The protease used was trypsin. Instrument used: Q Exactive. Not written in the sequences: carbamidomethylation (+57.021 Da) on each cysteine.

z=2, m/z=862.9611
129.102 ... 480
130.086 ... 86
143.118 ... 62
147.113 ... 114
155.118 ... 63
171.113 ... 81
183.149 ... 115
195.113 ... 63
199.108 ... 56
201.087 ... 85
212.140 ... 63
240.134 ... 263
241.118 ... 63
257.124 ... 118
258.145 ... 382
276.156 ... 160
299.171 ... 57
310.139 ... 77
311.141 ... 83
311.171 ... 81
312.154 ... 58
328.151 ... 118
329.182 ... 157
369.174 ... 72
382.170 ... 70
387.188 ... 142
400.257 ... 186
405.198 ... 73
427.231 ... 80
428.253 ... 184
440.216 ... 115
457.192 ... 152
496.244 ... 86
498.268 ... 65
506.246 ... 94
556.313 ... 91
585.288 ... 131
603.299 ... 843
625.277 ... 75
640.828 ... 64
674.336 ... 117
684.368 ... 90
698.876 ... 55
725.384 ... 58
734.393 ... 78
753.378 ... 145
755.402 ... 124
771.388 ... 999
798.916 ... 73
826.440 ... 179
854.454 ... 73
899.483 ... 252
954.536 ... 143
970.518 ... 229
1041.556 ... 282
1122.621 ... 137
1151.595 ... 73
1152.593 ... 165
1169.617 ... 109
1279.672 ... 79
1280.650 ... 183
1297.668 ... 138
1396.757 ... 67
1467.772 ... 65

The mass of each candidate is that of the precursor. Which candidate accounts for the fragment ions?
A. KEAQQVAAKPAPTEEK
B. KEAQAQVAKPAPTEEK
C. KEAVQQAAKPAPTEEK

C
Matched b and y fragment ions: 24 for A, 21 for B and 26 for C.

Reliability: confident
Fragment ions: {"129.102": "y1-H2O", "130.086": "y1-NH3", "143.118": "int AV-CO", "147.113": "y1", "171.113": "int AV", "199.108": "int PT", "201.087": "int EA", "240.134": "b2-H2O", "241.118": "b2-NH3", "257.124": "int QQ", "258.145": "b2", "276.156": "y2", "299.171": "int AVQ", "310.139": "int PTE-H2O", "311.171": "b3-H2O", "312.154": "b3-NH3", "328.151": "int PTE", "329.182": "b3", "387.188": "y3-H2O", "400.257": "a4", "405.198": "y3", "427.231": "int AVQQ", "428.253": "b4", "457.192": "int PTEE", "506.246": "y4", "556.313": "b5", "585.288": "y5-H2O", "603.299": "y5", "640.828": "y12-NH3^2+", "674.336": "y6", "684.368": "b6", "698.876": "y13^2+", "725.384": "b14^2+", "734.393": "y14^2+", "753.378": "y7-H2O", "755.402": "b7", "771.388": "y7", "798.916": "y15^2+", "826.440": "b8", "854.454": "p-NH3^2+", "899.483": "y8", "954.536": "b9", "970.518": "y9", "1041.556": "y10", "1122.621": "b11", "1151.595": "y11-H2O", "1152.593": "y11-NH3", "1169.617": "y11", "1279.672": "y12-H2O", "1280.650": "y12-NH3", "1297.668": "y12", "1467.772": "y14"}